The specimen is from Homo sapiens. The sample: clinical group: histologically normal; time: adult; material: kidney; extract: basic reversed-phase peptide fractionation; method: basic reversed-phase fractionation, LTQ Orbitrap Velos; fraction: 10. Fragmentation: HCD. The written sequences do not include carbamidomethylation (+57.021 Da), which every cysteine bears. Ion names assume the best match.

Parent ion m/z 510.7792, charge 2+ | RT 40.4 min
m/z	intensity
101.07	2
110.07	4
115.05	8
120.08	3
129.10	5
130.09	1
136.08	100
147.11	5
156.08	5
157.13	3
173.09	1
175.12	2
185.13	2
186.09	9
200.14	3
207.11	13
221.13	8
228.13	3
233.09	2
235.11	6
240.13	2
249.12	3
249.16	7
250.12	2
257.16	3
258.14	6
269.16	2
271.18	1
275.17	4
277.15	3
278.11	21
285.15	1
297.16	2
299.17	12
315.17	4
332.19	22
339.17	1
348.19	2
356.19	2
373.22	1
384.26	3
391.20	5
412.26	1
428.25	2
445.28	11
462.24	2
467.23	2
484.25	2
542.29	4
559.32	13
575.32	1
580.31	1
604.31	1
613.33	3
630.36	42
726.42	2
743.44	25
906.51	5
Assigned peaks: 101.07 [Q immonium]; 115.05 [b1]; 129.10 [y1-H2O]; 130.09 [y1-NH3]; 136.08 [Y immonium]; 147.11 [y1]; 157.13 [internal LA-CO]; 185.13 [internal LA]; 186.09 [internal AN]; 200.14 [internal NI-CO]; 228.13 [internal NI]; 249.16 [internal YL-CO]; 250.12 [a2]; 257.16 [y2-H2O]; 258.14 [y2-NH3]; 275.17 [y2]; 277.15 [internal YL]; 278.11 [b2]; 285.15 [internal NIG]; 299.17 [internal LAN]; 315.17 [y3-NH3]; 332.19 [y3]; 348.19 [internal YLA]; 356.19 [internal ANIG]; 391.20 [b3]; 412.26 [internal LANI]; 428.25 [y4-NH3]; 445.28 [y4]; 462.24 [b4]; 542.29 [y5-NH3]; 559.32 [y5]; 613.33 [y6-NH3]; 630.36 [y6]; 726.42 [y7-NH3]; 743.44 [y7]; 906.51 [y8]
Candidates, best first: {"[Carbamyl]-AYLANIGQK": "confident"}
Calculated mass: 1019.5400 Da
Precursor error: +3.8 ppm
Bonds covered: 8 of 8
Protein match: Argininosuccinate synthase (ASS1, P00966)